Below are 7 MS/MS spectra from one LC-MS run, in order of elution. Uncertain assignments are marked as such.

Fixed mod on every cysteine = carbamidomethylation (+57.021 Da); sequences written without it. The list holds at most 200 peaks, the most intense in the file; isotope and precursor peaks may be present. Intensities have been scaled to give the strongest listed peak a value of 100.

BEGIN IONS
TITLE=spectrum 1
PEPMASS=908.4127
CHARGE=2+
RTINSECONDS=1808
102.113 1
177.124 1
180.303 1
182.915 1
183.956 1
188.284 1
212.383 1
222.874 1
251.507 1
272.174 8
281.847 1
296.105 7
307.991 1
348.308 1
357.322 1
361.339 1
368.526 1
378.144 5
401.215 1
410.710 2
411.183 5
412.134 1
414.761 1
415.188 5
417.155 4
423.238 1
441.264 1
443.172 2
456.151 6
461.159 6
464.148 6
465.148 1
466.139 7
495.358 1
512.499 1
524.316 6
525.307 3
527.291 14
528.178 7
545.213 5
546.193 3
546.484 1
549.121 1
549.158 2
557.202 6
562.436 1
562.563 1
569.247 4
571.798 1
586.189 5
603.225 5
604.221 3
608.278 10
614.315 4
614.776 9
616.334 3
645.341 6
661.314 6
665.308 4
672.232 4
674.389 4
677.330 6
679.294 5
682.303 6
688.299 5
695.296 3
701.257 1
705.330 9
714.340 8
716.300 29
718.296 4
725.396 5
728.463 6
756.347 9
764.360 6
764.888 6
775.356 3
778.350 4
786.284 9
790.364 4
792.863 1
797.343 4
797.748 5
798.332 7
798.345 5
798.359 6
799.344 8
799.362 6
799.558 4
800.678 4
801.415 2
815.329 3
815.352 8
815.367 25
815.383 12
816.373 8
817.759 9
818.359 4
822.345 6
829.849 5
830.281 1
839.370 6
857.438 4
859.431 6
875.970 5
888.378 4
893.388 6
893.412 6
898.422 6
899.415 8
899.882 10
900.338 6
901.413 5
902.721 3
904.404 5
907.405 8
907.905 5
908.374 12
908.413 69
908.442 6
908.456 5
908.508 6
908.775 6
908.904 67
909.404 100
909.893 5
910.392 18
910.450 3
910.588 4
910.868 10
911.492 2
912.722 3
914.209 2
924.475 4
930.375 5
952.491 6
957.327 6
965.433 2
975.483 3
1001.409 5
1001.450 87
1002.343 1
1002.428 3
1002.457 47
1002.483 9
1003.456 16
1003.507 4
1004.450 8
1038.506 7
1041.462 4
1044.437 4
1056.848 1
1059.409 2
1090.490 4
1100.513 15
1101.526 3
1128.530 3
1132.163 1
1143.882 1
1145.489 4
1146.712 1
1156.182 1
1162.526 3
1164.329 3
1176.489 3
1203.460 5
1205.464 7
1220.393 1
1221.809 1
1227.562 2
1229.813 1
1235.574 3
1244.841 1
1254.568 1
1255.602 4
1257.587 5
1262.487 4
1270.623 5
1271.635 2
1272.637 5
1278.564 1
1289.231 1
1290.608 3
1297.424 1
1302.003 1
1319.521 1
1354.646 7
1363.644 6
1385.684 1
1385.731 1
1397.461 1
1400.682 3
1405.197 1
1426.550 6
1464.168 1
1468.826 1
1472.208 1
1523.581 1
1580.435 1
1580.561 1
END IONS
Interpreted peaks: {"661.314": "y5", "775.356": "y7", "904.404": "y8", "1001.450": "y9", "1100.513": "y10", "1270.623": "y12", "764.360": "y14 2+", "417.155": "b3", "546.193": "b4", "716.300": "b6", "815.367": "b7", "1041.462": "b9", "1254.568": "b12", "415.188": "y3-H2O", "545.213": "y4-NH3", "586.189": "b5-NH3", "798.345": "b7-NH3", "908.413": "p 2+", "816.373": "b7 iso1", "1002.457": "y9 iso1", "1003.456": "y9 iso2", "1101.526": "y10 iso1", "1271.635": "y12 iso1"}
Likeliest peptide: CQQEGLVPEGGVEEER, probability 99%
Monoisotopic mass: 1814.8105 Da
Intensity explained: 30%
Protein match: F-box only protein 2 (FBXO2, Q9UK22)
Location: 92-107
Protein's organism: Homo sapiens
Observed mass: 1814.811 Da
Order not fixed by the main ion series: C1-Q2, G5-L6, E13-R16

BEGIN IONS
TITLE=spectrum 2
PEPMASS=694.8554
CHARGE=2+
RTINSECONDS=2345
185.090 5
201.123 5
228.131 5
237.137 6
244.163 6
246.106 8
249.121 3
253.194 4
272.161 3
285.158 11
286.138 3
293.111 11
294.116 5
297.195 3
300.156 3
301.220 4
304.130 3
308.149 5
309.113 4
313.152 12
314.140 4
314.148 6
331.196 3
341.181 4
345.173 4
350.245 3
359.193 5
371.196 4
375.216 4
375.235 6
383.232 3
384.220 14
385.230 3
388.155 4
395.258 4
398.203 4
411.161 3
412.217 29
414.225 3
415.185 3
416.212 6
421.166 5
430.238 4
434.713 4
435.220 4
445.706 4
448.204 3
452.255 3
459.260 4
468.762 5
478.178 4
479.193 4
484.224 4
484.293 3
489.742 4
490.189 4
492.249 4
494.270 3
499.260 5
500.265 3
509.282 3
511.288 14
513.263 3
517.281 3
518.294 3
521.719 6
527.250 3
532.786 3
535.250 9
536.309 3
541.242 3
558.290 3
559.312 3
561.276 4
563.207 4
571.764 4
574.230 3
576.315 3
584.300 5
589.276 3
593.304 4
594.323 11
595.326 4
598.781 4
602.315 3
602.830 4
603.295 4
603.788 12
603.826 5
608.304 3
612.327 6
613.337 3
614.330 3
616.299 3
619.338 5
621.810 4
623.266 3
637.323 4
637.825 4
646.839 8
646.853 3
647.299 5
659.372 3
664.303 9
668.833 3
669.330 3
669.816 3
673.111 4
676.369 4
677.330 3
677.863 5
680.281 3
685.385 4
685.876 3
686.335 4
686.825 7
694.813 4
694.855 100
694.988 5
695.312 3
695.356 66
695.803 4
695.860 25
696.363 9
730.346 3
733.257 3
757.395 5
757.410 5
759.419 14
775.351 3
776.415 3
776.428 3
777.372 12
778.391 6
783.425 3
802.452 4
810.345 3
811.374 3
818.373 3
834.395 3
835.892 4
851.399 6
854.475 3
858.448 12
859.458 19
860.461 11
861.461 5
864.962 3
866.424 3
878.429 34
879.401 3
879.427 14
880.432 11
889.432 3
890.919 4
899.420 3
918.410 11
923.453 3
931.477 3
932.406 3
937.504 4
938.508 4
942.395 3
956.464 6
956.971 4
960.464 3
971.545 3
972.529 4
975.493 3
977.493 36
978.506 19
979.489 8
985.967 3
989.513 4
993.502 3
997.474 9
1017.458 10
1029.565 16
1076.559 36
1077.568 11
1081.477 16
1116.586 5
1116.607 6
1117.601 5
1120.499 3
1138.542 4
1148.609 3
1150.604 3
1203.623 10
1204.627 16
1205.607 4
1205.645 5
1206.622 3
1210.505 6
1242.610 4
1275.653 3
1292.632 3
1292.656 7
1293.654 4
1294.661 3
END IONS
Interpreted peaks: {"375.216": "y3", "535.250": "y4", "664.303": "y5", "777.372": "y6", "878.429": "y7", "977.493": "y8", "1076.559": "y9", "1204.627": "y11", "185.090": "b2", "313.152": "b4", "412.217": "b5", "511.288": "b6", "612.327": "b7", "1242.610": "b12", "960.464": "y8-NH3", "637.323": "y12-H2O 2+", "594.323": "b7-H2O", "384.220": "a5", "686.335": "p-NH3 2+", "694.855": "p 2+", "228.131": "internal GAV", "595.326": "b7-H2O iso1", "637.825": "y12-H2O 2+ iso1", "695.356": "p 2+ iso1", "695.860": "p 2+ iso2", "696.363": "p 2+ iso3", "879.427": "y7 iso1", "880.432": "y7 iso2", "1077.568": "y9 iso1"}
Likeliest peptide: PSGAVVTLECVEK, probability 90%; alternatively ISNPVYRM[Oxidation]QHK, probability 5%
More than one sequence is compatible with the scan.
Monoisotopic mass: 1387.7017 Da
Intensity explained: 39%
Observed mass: 1387.696 Da
Order not fixed by the main ion series: P1-S2, G3-A4, V11-E12

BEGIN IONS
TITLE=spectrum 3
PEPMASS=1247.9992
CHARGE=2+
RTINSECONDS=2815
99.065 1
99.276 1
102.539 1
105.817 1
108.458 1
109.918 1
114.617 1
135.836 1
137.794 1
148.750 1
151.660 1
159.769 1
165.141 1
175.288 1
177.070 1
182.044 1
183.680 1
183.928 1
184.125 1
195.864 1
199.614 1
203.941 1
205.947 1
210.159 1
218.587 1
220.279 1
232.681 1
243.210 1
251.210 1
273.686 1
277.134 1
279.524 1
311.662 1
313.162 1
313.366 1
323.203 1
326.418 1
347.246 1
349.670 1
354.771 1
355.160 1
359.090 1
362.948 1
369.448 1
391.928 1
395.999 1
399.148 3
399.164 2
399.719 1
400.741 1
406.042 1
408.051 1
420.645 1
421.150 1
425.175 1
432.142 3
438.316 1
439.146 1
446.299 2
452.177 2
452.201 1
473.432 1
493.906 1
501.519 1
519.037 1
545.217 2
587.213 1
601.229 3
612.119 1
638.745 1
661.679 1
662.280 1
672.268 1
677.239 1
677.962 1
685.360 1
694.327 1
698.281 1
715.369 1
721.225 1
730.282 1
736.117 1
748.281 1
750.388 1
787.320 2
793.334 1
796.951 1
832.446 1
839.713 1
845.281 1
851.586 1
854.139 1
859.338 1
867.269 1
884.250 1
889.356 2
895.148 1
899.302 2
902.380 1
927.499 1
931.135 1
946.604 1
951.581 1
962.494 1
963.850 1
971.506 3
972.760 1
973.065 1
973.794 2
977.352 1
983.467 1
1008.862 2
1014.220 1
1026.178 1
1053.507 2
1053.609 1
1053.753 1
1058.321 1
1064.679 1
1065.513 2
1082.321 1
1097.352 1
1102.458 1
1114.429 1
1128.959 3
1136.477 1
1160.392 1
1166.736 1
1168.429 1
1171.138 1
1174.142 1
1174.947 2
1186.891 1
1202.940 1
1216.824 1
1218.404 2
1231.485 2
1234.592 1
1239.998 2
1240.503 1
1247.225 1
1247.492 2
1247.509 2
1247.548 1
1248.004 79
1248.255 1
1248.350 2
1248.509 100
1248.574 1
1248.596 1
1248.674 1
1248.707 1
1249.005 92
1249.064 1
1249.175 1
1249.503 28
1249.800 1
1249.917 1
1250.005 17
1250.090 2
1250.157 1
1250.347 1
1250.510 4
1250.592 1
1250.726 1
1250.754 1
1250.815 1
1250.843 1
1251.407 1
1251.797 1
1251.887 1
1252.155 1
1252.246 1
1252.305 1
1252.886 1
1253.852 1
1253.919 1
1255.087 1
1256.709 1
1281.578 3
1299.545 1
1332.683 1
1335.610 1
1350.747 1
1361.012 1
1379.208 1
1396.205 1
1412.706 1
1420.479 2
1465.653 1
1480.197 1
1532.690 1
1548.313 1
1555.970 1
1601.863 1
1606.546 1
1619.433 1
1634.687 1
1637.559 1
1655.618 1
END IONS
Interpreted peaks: {"446.299": "y4", "832.446": "y7", "1335.610": "y12", "399.148": "b4", "601.229": "b6", "730.282": "b7", "845.281": "b8", "1160.392": "b11", "452.177": "b5-H2O", "1248.004": "p 2+", "1248.509": "p 2+ iso1"}
Likeliest peptide: GPDEAMEDGEEGSDDEAEWVVTK, probability 90%
Monoisotopic mass: 2493.9966 Da
Intensity explained: 43%
Protein match: EH domain-containing protein 2 (EHD2, Q9NZN4)
Location: 426-448
Protein's organism: Homo sapiens
Observed mass: 2493.984 Da
Order not fixed by the main ion series: G1-E4, A5-M6, G9-E11, G12-E16, A17-W19, V20-K23

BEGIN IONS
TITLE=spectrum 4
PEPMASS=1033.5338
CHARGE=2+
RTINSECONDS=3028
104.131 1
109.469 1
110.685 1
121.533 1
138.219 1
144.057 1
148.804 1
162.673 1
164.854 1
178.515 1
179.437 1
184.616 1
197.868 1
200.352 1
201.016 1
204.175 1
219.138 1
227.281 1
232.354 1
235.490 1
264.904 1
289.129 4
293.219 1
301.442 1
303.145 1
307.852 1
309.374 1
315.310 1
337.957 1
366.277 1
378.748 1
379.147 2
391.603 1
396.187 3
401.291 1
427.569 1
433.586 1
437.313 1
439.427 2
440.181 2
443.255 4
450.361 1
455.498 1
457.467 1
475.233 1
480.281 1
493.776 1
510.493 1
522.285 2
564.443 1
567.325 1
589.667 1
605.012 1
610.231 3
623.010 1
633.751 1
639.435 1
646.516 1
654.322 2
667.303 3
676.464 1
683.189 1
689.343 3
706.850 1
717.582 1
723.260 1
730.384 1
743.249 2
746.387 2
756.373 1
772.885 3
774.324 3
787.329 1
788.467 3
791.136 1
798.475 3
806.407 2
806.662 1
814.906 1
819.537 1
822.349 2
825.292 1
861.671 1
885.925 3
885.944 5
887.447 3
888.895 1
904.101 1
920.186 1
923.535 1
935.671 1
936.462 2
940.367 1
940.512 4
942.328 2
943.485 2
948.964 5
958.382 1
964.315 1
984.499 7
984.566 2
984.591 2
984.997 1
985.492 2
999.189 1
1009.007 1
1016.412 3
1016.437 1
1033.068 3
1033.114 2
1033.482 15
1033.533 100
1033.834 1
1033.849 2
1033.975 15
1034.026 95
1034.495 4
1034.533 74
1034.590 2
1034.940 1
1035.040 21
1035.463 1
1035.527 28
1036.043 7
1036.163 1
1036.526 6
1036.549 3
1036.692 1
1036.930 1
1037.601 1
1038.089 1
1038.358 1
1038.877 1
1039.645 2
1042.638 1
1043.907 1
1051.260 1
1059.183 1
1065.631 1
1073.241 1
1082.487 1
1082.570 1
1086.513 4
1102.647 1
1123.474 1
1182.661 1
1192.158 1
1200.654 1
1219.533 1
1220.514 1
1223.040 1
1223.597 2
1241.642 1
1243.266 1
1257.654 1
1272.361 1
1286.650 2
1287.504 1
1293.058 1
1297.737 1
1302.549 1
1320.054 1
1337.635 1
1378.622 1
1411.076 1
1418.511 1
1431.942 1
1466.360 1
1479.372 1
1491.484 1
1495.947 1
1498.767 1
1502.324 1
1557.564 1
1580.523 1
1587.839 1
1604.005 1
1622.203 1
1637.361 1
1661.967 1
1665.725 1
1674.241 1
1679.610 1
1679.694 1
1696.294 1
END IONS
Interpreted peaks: {"667.303": "y6", "1082.487": "y11", "1219.533": "y12", "772.885": "y15 2+", "885.944": "y17 2+", "522.285": "b5", "984.591": "b9", "1200.654": "b11", "1257.654": "b12", "289.129": "y2-H2O", "475.233": "y4-H2O", "1182.661": "b11-H2O", "1033.533": "p 2+"}
Likeliest peptide: VPVPEVLLHSEGAASSSVCK, probability 90%
Monoisotopic mass: 2065.0514 Da
Intensity explained: 23%
Protein match: Integrator complex subunit 1 (INTS1, Q8N201)
Location: 1815-1834
Protein's organism: Homo sapiens
Observed mass: 2065.053 Da
Order not fixed by the main ion series: V1-V3, P4-E5, V6-L8, S10-E11, S15-K20

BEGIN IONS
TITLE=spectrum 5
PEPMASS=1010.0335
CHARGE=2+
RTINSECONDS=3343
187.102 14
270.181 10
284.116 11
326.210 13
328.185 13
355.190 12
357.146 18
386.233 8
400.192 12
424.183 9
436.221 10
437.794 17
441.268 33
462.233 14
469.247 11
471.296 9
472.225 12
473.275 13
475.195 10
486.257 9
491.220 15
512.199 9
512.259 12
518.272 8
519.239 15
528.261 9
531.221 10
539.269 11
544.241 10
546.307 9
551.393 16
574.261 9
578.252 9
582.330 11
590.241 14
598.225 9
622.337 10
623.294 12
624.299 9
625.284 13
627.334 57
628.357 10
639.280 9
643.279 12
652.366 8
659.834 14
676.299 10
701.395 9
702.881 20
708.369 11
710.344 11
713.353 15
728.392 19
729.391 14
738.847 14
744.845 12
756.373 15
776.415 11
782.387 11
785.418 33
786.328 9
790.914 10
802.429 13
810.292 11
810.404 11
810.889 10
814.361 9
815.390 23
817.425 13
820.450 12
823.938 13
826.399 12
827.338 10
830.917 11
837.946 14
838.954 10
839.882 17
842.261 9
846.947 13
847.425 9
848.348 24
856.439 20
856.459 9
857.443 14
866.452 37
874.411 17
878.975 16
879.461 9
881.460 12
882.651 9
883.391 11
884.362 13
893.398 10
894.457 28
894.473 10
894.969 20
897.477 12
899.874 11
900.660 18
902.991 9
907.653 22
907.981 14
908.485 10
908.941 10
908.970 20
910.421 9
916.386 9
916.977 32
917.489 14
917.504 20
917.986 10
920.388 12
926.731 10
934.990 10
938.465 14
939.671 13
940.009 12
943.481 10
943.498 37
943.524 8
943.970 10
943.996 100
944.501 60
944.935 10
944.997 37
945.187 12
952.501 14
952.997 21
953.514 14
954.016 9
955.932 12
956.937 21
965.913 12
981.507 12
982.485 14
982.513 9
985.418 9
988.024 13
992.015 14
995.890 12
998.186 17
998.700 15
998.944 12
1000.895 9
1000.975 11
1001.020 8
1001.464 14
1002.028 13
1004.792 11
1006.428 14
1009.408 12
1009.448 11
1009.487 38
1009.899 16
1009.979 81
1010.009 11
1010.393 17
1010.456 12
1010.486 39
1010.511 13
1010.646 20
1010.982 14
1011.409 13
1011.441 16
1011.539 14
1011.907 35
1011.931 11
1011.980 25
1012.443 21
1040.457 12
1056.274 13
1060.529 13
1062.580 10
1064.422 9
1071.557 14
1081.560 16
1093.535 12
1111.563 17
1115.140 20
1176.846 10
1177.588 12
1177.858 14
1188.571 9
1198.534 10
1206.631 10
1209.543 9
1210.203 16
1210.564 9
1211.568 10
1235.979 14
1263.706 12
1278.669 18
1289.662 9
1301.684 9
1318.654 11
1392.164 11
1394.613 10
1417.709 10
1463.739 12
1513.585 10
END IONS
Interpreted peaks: {"1263.706": "y13", "328.185": "b3", "441.268": "b4", "627.334": "b6", "756.373": "b7", "982.485": "b9", "1278.669": "b12", "837.946": "b16 2+", "866.452": "b17 2+", "916.977": "b18 2+", "952.501": "b19 2+", "1093.535": "b10-NH3", "907.981": "b18-H2O 2+", "943.498": "b19-H2O 2+", "943.996": "b19-NH3 2+", "1001.020": "p-H2O 2+", "270.181": "internal LVG", "908.485": "b18-H2O 2+ iso1", "944.501": "b19-NH3 2+ iso1", "944.997": "b19-NH3 2+ iso2", "952.997": "b19 2+ iso1"}
Likeliest peptide: IVDLGEEPEKPAPSLVGTAP, probability 99%
Monoisotopic mass: 2018.0572 Da
Intensity explained: 19%
Observed mass: 2018.052 Da
Order not fixed by the main ion series: I1-D3, G5-E6, P8-E9, K10-A12, P13-V16

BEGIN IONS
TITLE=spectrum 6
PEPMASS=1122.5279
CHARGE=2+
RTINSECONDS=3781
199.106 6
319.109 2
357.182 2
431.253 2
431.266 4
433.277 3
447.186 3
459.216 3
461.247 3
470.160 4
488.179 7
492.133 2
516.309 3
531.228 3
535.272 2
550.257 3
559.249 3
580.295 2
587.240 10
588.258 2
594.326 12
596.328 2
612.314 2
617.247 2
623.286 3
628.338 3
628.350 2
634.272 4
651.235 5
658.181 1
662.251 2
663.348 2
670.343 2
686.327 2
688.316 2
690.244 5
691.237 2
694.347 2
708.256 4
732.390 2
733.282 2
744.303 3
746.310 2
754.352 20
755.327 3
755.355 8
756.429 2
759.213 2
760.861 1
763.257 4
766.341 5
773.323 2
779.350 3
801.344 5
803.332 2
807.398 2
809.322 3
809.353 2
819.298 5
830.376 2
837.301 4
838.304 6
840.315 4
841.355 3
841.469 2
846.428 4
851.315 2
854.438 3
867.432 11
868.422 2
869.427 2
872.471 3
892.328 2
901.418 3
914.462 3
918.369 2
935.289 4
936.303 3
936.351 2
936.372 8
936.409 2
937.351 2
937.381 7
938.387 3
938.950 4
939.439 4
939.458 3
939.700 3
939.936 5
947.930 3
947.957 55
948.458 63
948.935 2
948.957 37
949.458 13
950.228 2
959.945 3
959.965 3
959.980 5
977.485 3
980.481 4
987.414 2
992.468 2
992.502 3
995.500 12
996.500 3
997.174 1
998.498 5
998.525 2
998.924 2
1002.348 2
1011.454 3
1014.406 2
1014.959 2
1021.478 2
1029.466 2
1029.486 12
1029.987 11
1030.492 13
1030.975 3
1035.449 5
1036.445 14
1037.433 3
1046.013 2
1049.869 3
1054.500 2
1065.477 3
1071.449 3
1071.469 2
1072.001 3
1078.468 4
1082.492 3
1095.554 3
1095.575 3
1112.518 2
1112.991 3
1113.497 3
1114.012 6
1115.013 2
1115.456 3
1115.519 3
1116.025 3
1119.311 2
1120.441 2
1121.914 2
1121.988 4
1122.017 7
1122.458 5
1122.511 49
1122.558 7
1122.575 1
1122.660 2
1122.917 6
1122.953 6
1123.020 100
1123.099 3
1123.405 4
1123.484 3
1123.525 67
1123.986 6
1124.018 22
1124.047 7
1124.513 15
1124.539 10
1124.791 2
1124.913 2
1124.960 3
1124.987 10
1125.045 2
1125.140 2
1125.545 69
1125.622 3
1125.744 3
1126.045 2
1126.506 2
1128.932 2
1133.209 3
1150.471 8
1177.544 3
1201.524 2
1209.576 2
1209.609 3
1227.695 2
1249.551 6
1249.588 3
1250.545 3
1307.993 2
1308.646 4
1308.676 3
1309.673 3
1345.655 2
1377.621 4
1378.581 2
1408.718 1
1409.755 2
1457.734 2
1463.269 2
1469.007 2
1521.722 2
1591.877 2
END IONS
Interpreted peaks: {"431.266": "y4", "594.326": "y5", "754.352": "y6", "867.432": "y7", "995.500": "y8", "1209.609": "y10", "1308.676": "y11", "947.957": "y16 2+", "1029.486": "y17 2+", "447.186": "b4", "708.256": "b6", "837.301": "b7", "936.372": "b8", "1035.449": "b9", "1150.471": "b10", "1249.551": "b11", "1377.621": "b12", "938.950": "y16-H2O 2+", "939.439": "y16-NH3 2+", "690.244": "b6-H2O", "819.298": "b7-H2O", "918.369": "b8-H2O", "1114.012": "p-NH3 2+", "488.179": "internal PTCE", "755.355": "y6 iso1", "937.381": "b8 iso1", "938.387": "b8 iso2", "939.458": "y16-H2O 2+ iso1", "939.936": "y16-NH3 2+ iso1", "948.458": "y16 2+ iso1", "948.957": "y16 2+ iso2", "949.458": "y16 2+ iso3", "996.500": "y8 iso1", "1029.987": "y17 2+ iso1", "1030.492": "y17 2+ iso2", "1250.545": "b11 iso1", "1309.673": "y11 iso1"}
Likeliest peptide: DAYPTCEVVDVQLCYNVAK, probability 99%
Monoisotopic mass: 2243.0239 Da
Intensity explained: 32%
Protein match: Mechanosensitive cation channel TMEM63A (TMEM63A, O94886)
Location: 250-268
Protein's organism: Homo sapiens
Observed mass: 2243.041 Da
Order not fixed by the main ion series: D1-A2, T5-C6, N16-K19

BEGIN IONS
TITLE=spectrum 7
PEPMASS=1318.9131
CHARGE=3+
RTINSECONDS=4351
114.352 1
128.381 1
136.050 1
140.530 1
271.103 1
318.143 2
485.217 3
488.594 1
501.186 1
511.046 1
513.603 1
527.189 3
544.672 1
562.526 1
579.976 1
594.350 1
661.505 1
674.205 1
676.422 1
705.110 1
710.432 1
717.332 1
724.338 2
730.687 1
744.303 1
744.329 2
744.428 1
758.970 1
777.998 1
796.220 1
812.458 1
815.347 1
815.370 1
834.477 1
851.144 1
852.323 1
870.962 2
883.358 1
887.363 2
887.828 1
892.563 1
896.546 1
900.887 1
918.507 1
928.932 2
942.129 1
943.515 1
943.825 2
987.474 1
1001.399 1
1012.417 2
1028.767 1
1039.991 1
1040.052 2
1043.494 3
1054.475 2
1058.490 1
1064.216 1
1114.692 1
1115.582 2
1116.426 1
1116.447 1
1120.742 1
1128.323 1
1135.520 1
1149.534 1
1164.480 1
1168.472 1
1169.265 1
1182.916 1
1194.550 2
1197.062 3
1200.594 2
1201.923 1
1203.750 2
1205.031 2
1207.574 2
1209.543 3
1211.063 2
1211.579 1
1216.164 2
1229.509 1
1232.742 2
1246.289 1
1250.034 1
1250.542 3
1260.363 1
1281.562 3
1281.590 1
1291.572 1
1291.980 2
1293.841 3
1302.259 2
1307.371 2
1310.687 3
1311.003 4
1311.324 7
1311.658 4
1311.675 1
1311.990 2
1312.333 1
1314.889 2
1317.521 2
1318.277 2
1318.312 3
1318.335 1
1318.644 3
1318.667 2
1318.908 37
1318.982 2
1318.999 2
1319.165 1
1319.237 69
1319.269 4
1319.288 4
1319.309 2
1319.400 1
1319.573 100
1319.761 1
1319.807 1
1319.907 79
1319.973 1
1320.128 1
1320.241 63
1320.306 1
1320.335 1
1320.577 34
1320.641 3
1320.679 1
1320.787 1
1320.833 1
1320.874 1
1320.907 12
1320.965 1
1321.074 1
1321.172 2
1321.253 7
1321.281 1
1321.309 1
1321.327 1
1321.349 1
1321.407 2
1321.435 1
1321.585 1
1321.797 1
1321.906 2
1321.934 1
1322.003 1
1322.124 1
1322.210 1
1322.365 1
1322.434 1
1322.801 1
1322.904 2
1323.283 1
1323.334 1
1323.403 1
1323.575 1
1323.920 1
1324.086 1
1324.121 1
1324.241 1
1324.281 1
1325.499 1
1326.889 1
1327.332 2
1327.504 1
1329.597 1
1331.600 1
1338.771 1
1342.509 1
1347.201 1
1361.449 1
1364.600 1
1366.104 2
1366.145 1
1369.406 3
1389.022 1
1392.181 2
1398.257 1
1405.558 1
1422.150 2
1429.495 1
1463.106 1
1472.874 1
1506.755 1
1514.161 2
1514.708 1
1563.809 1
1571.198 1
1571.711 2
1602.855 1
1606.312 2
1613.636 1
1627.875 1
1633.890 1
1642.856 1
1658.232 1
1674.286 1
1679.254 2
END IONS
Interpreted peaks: {"1164.480": "y20 2+", "485.217": "b4", "744.329": "b6", "815.347": "b7", "1001.399": "b9", "1116.447": "b10", "1229.509": "b11", "1205.031": "b22 2+", "1327.504": "b12-NH3", "1318.908": "p 3+"}
Likeliest peptide: NPCIVCADADLDLAVECAHQGVFFNQGQCCTAASR, probability 60%
Observed mass: 3953.717 Da

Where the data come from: Taxonomy: Homo sapiens. Proteomic and phosphoproteomic profiling of esophagogastric junction adenocarcinoma tumors and paired normal adjacent tissues from patients. The design supports tumor versus normal adjacent tissue comparisons and comparison of proteomic subtypes among tumors. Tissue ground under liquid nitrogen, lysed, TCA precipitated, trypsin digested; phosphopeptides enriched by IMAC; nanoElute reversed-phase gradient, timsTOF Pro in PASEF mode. Recorded for this sample: material: esophagogastric junction tissue. Protein digestion was performed with trypsin.